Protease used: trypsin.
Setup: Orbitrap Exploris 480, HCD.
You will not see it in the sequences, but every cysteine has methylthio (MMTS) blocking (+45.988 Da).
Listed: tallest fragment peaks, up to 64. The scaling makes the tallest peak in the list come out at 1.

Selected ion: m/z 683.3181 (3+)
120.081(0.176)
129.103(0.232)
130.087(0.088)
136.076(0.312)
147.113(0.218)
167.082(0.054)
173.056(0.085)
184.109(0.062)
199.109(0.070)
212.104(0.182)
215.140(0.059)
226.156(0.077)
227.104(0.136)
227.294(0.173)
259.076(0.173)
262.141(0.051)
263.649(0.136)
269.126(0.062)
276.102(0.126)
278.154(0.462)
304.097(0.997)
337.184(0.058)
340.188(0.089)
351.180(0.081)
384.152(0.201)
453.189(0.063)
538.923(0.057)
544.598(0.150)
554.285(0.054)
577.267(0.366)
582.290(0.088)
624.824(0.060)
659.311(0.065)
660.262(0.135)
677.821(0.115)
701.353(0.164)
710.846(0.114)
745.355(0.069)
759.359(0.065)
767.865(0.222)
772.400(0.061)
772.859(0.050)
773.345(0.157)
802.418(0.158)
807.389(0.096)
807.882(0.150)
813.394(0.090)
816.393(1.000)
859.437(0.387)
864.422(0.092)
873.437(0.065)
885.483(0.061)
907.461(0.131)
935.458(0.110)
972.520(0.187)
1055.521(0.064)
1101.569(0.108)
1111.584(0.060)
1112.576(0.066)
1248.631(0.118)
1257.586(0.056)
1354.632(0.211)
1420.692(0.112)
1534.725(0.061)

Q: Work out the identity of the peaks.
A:
| m/z | ion |
|---|---|
| 147.113 | y1 |
| 278.154 | y2 |
| 577.267 | y5 |
| 802.418 | y7 |
| 859.437 | y8 |
| 972.520 | y9 |
| 1101.569 | y10 |
| 1248.631 | y11 |
| 624.824 | y11^2 |
| 1420.692 | y13 |
| 710.846 | y13^2 |
| 1534.725 | y14 |
| 767.865 | y14^2 |
| 816.393 | y15^2 |
| 582.290 | y16^3 |
| 173.056 | b2 |
| 304.097 | b3 |
| 129.103 | y1-18 |
| 130.087 | y1-17 |
| 759.359 | y14-17^2 |
| 807.389 | y15-18^2 |
| 807.882 | y15-17^2 |
| 864.422 | y16-17^2 |
| 276.102 | a3 |
| 184.109 | internal PN-28 |
| 212.104 | internal PN |
| 226.156 | internal PK |
| 269.126 | internal PNG |
| 384.152 | internal PNGD |
| 660.262 | internal PNGDFE |
| 120.081 | imm(F) |

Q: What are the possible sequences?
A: DGMLPNGDFELGPKPSDMK
Confidence: confident
Close rivals: -